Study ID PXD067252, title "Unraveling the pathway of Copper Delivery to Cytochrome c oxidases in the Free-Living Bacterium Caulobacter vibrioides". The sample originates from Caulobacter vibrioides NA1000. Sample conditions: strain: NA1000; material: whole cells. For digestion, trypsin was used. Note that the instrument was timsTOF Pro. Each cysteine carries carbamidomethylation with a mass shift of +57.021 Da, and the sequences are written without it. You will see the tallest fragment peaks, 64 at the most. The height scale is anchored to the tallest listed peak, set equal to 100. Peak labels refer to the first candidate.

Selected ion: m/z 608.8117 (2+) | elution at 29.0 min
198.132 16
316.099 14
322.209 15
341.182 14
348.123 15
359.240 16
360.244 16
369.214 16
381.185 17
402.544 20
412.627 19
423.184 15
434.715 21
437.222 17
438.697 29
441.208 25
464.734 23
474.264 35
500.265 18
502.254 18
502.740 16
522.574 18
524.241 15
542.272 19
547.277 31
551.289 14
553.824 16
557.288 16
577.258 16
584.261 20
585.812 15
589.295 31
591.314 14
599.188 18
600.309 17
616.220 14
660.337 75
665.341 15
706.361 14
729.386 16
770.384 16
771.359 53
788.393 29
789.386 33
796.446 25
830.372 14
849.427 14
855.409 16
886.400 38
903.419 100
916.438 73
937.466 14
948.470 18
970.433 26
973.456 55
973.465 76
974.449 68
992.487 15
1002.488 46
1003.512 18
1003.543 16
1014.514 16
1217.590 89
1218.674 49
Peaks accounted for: y3 359.24; y4 474.26; y5 589.30; y6 660.34; y7 788.39; y8 903.42; y9 1002.49; b5 557.29; y7-H2O 770.38; y7-NH3 771.36; y8-NH3 886.40; precursor-NH3 2+ 600.31
Best hit: LTVDQADDALR (very high, 99%)
Calculated mass: 1215.6095 Da | Matched intensity: 28% | Bond coverage: 7 of 10 | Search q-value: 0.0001 | Protein: Patatin family phospholipase domain protein (CCNA_03602, A0A0H3CCM4) | Position in protein: 48-58 | Species: Caulobacter vibrioides